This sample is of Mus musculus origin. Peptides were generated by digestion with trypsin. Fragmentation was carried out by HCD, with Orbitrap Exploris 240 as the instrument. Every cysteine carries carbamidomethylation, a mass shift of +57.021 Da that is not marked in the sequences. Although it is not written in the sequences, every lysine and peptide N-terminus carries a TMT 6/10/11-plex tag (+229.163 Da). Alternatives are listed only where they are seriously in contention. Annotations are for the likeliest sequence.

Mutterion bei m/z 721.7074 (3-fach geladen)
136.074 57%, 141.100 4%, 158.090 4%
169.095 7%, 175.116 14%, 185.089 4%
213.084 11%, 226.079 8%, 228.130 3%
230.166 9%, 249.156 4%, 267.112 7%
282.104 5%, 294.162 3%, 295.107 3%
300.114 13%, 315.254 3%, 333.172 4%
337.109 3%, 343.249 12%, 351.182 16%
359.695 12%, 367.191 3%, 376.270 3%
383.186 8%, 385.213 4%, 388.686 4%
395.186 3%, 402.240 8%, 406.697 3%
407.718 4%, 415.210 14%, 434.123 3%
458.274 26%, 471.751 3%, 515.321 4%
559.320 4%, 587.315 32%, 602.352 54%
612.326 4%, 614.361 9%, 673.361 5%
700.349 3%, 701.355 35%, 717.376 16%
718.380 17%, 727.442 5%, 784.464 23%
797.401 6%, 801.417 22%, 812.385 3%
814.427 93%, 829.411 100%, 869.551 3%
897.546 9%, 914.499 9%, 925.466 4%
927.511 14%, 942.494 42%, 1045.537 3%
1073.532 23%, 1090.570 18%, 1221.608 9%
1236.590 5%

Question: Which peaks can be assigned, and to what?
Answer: {"y1 +R": 175.116, "y4 +GGL": 402.240, "y5 +I": 515.321, "y6 +S": 602.352, "y7 +D": 717.376, "y8 +P": 814.427, "y8^2": 407.718, "y9 +L": 927.511, "y10 +Y": 1090.570, "y11 +M": 1221.608, "b1 +I": 343.249, "b2 +D": 458.274, "b3 +E": 587.315, "b4 +N": 701.355, "b5 +Q": 829.411, "b6 +L": 942.494, "b7 +M": 1073.532, "b8 +Y": 1236.590, "y1-17": 158.090, "y4-17": 385.213, "y7-17": 700.349, "y8-17": 797.401, "b5-17": 812.385, "b6-17": 925.466, "a1": 315.254, "a3": 559.320, "a4": 673.361, "a5": 801.417, "a6": 914.499, "a7": 1045.537, "int PD-28": 185.089, "int PD": 213.084, "int IGG": 228.130, "int MY-28": 267.112, "int PDS-18": 282.104, "int MY": 295.107, "int PDS": 300.114, "imm(Y)": 136.074, "whole tag": 230.166}

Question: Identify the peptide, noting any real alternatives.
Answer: IDENQLMYLPDSIGGLR 99%

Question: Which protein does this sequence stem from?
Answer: Erbin (Erbin, Q80TH2), residues 283 to 299.